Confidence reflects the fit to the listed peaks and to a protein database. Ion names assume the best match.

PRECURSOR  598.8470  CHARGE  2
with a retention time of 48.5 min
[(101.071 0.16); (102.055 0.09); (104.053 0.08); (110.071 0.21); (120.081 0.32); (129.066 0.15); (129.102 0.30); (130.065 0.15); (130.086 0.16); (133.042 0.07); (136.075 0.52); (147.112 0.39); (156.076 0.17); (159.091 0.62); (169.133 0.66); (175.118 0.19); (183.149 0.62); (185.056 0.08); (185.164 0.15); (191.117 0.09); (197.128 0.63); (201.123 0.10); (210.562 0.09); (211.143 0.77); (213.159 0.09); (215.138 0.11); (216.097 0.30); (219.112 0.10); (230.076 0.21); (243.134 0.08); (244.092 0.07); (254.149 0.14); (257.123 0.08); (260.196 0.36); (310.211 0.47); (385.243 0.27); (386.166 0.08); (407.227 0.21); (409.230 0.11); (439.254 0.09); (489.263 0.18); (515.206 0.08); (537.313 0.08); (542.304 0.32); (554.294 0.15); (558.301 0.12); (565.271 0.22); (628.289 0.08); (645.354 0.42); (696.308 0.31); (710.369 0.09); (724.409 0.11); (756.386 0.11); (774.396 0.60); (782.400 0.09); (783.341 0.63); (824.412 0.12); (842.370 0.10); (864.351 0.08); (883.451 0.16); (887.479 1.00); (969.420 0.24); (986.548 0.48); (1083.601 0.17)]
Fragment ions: 147.112 is y_1, 260.196 is y_2, 489.263 is y_4, 645.354 is y_6, 774.396 is y_7, 887.479 is y_8, 986.548 is y_9, 1083.601 is y_10, 542.304 is y_10^2, 211.143 is b_2, 310.211 is b_3, 129.102 is y_1-H2O, 130.086 is y_1-NH3, 756.386 is y_7-H2O, 183.149 is a_2, 386.166 is internal GVND, 439.254 is internal PVIE, 102.055 is imm E
Putative IDs: {"LPVIEGVNDLK": "near certain, 99%"}
Modified residues: none; Explained intensity: 43%; Backbone bonds with an ion: 8 of 10
Likely interfering peptide: DNWSMFNER/2 at m/z 599.75, with 175.118 is y_1, 230.076 is b_2, 565.271 is y_4, 696.308 is y_5, 783.341 is y_6, 969.420 is y_7

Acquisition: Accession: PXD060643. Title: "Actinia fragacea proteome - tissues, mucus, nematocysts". Species: Actinia fragacea. Conditions of this sample: extract: SDT buffer protein extract, trypsin digest. Digested with trypsin. Which instrument and fragmentation? Q Exactive HF and HCD.